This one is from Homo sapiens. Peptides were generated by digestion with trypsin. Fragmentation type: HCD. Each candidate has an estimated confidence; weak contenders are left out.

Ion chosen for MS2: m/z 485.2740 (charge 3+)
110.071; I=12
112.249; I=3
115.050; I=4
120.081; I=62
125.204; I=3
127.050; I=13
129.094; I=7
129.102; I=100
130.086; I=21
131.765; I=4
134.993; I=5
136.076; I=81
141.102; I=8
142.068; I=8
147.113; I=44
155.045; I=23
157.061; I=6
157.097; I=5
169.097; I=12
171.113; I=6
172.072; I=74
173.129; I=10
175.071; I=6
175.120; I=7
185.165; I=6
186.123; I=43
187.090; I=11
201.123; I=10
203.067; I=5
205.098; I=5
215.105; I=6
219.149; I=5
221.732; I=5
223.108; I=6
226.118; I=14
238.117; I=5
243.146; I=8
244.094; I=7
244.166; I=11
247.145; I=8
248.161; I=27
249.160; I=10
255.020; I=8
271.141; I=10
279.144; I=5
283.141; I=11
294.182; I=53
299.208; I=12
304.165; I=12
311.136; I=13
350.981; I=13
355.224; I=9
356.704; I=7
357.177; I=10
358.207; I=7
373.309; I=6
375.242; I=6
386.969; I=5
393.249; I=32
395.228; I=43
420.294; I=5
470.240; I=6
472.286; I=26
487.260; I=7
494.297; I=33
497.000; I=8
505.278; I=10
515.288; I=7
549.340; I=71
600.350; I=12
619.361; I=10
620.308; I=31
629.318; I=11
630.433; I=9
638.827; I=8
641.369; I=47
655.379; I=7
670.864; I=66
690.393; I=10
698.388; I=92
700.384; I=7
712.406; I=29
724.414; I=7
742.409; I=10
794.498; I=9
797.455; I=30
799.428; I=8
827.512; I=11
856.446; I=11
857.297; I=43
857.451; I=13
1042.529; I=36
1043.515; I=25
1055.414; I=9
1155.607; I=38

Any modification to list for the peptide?
None.

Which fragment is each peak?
[(147.11, "y1"), (294.18, "y2"), (393.25, "y3"), (549.34, "y5"), (712.41, "y6"), (356.70, "y6++"), (799.43, "y7"), (856.45, "y8"), (1042.53, "y10"), (1155.61, "y11"), (670.86, "y13++"), (171.11, "b2"), (299.21, "b3"), (655.38, "b7"), (742.41, "b8"), (129.10, "y1-H2O"), (130.09, "y1-NH3"), (375.24, "y3-H2O"), (141.10, "b3-H2O++"), (244.09, "internal GEG"), (357.18, "internal IGEG"), (120.08, "F immonium"), (136.08, "Y immonium")]

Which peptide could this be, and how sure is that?
IGKIGEGSYGVVFK, almost certain

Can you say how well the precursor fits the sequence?
We calculate m/z 485.2732, so the error is +1.7 ppm.

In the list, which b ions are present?
b2, b3, b7 and b8.